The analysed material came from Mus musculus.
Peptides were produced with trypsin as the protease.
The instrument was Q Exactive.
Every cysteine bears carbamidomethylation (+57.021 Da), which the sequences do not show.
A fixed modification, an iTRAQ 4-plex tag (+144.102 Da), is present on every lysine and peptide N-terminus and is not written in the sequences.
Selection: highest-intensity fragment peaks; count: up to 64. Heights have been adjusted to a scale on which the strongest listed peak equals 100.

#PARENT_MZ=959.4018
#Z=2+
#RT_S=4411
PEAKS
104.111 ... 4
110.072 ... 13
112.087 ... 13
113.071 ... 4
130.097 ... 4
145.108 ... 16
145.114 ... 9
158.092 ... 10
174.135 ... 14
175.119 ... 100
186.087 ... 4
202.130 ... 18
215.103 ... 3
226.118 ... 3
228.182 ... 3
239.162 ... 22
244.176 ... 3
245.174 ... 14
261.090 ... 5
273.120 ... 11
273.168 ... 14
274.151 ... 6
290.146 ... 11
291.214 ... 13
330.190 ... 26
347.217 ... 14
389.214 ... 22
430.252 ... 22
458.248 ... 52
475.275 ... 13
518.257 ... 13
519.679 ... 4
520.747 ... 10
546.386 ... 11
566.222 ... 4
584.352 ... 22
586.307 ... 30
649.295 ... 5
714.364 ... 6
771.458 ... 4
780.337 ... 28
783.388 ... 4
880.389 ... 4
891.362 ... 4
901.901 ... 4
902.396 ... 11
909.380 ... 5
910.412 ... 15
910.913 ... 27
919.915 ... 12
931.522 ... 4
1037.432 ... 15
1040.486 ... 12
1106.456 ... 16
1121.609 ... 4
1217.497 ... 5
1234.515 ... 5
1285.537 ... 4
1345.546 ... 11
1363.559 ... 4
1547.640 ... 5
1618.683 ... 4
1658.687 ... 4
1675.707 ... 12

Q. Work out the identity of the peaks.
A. y1 +R at 175.119 | y2 +D at 290.146 | y3 +V at 389.214 | y4 +E at 518.257 | y5 +M at 649.295 | y6 +M at 780.337 | y7 +E at 909.380 | y8 +Q at 1037.432 | b1 +G at 202.130 | b2 +A at 273.168 | b3 +G at 330.190 | b4 +Q at 458.248 | b5 +Q at 586.307 | b6 +Q at 714.364 | y1-NH3 at 158.092 | y2-NH3 at 273.120 | y7-H2O at 891.362 | y9-H3PO4 at 1106.456 | y10-H3PO4 at 1234.515 | y14-H3PO4 at 1618.683 | b7-H3PO4 at 783.388 | b9-H3PO4 at 1040.486 | a1 at 174.135 | a2 at 245.174 | a4 at 430.252 | precursor-H3PO4++ at 910.412 | internal-GQ at 186.087 | internal-VD at 215.103 | internal-EM at 261.090 | R-NH3 immonium at 112.087 | tag ion at 145.108 | precursor-H3PO4++ M+1 at 910.913

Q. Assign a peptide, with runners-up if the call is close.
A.
  GAGQQQS[Phospho]QEMMEVDR (confidence 0.99)

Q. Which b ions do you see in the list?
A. b1, b2, b3, b4, b5 and b6.